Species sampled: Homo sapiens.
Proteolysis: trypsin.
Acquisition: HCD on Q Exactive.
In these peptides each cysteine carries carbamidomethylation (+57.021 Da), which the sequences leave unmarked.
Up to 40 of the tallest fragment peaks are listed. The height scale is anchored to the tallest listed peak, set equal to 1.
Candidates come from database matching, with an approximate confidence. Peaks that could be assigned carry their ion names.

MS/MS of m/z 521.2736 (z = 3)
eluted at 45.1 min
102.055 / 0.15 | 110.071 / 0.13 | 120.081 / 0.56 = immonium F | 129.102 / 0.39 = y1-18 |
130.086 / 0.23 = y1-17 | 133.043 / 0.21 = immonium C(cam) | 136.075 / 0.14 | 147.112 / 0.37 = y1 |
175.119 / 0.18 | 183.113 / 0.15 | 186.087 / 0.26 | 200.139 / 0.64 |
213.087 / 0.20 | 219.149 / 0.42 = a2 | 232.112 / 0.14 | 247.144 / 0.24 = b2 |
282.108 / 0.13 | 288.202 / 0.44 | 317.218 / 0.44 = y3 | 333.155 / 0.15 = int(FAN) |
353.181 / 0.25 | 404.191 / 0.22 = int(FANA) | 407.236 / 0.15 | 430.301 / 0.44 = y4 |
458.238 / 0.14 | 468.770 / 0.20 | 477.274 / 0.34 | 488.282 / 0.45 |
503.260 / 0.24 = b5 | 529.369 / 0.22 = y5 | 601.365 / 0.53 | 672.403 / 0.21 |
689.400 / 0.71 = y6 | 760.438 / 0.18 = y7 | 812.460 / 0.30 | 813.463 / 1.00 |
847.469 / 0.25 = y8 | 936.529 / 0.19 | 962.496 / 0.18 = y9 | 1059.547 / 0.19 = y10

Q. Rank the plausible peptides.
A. VFANAPDSACVIGLK
Certainty: very high, 99%
Next best: none in contention